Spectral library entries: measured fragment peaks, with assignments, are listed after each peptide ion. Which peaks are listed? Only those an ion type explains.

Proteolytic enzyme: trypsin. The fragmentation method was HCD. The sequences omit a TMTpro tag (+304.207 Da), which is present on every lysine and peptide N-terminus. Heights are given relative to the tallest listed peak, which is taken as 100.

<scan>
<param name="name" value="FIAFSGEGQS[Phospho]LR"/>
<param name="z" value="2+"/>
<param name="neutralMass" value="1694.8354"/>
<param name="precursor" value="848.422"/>
<mz_values>175.118 288.202 305.213 357.223 424.286 452.281 537.370 542.303 565.365 636.402 728.366 783.470 799.434 815.398 870.501 927.523 962.465 1033.502 1056.564 1113.587 1146.586 1241.646 1310.665 1423.739</mz_values>
<intensity_values>5 6 3 1 3 10 1 6 5 5 1 4 100 3 2 1 3 6 3 1 6 1 2 1</intensity_values>
<ion>"y1" "y2" "whole tag" "y3-H3PO4" "a1" "b1" "a2" "y5-H3PO4" "b2" "b3" "y7-H3PO4" "b4" "precursor-H3PO4²⁺" "y8-H3PO4" "b5" "b6" "y9-H3PO4" "y10-H3PO4" "b7" "b8" "y11-H3PO4" "b9" "b10-H3PO4" "b11-H3PO4"</ion>
</scan>
Posterior probability: 0.99

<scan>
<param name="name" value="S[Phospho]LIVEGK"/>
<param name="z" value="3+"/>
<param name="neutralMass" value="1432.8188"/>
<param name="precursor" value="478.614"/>
<mz_values>102.055 201.123 226.163 229.118 254.674 305.214 310.190 451.319 472.212 487.319 508.340 557.301 585.296 600.403 619.372 637.383 670.385 698.379 699.471 736.451 769.453 797.447</mz_values>
<intensity_values>7 18 14 14 13 11 10 24 2 89 100 2 7 62 17 56 18 48 14 14 2 6</intensity_values>
<ion>"imm(E)" "internal-VE-CO" "y1²⁺" "internal-VE" "y2²⁺" "whole tag" "y3-H2O²⁺" "y1" "b1" "b2-H3PO4" "y2" "a2" "b2" "b3-H3PO4" "y3-H2O" "y3" "a3" "b3" "b4-H3PO4" "y4" "a4" "b4"</ion>
</scan>
Posterior probability: 0.95

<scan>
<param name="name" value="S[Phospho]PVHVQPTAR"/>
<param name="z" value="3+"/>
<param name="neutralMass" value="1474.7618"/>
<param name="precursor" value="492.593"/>
<mz_values>110.071 158.092 175.118 209.139 228.133 229.129 237.134 305.213 334.186 354.210 365.192 396.211 403.199 403.745 404.724 426.245 427.229 444.255 452.733 459.934 467.774 471.287 472.211 502.784 516.762 554.303 555.287 570.355 572.313 640.337 668.332 671.381 707.414 808.439 907.508 1004.559</mz_values>
<intensity_values>92 4 20 16 4 4 17 7 5 39 4 4 38 10 58 4 9 81 6 60 10 7 5 11 9 16 18 65 81 15 38 100 6 39 5 6</intensity_values>
<ion>"imm(H)" "y1-NH3" "y1" "internal-VH-CO" "internal-VQ" "y2-NH3" "internal-VH" "whole tag" "internal-PVH" "b4-H3PO4²⁺" "internal-HVQ" "y7-NH3²⁺" "b4²⁺" "b5-H3PO4²⁺" "y7²⁺" "y4-H2O" "y4-NH3" "y4" "b5²⁺" "precursor-H3PO4³⁺" "b6-H3PO4²⁺" "b2-H3PO4" "b1" "y9²⁺" "b6²⁺" "y5-H2O" "y5-NH3" "b3-H3PO4" "y5" "a3" "b3" "y6" "b4-H3PO4" "y7" "y8" "y9"</ion>
</scan>
Posterior probability: 0.99